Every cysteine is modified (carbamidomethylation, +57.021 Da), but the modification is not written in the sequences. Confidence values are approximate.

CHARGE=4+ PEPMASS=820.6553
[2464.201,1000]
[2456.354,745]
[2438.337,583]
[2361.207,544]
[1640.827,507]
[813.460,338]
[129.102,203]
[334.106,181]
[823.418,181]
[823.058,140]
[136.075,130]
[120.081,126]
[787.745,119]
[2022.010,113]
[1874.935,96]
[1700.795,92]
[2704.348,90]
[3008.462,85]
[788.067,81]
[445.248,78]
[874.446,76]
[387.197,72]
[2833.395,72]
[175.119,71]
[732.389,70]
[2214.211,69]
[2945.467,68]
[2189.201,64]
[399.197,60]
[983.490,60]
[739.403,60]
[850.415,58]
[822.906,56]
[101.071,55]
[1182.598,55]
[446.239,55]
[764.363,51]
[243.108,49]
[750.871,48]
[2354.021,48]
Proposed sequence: DAM[Oxidation]LENQTPELFQDVNKPKYNGTLNLDR
Conf.: 90%
Molecular formula: C141H223N39O49S
Calculated monoisotopic mass: 3278.5878 Da
Error: +1.3 ppm
Intensity explained: 25%
Measured neutral mass: 3278.592 Da
Residues the ladder does not order: D1-M3, N6-T8, P9-L11, Q13-G22, T23-D27
Identified fragments: y1 at 175.119, y16 at 1874.935, y17 at 2022.010, y20 at 2361.207, y20³⁺ at 787.745, y23 at 2704.348, y24 at 2833.395, b3 at 334.106, b22³⁺ at 850.415, immonium Q at 101.071, immonium F at 120.081, immonium Y at 136.075

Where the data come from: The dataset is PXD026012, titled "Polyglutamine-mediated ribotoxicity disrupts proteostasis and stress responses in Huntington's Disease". Species in the dataset: Homo sapiens and Mus musculus. Sample conditions: method: HCD, Orbitrap MS/MS peak list (MaxQuant). Protease for the digest: trypsin. Multiply charged fragments may be listed at their singly charged m/z, since the data were charge-deconvoluted.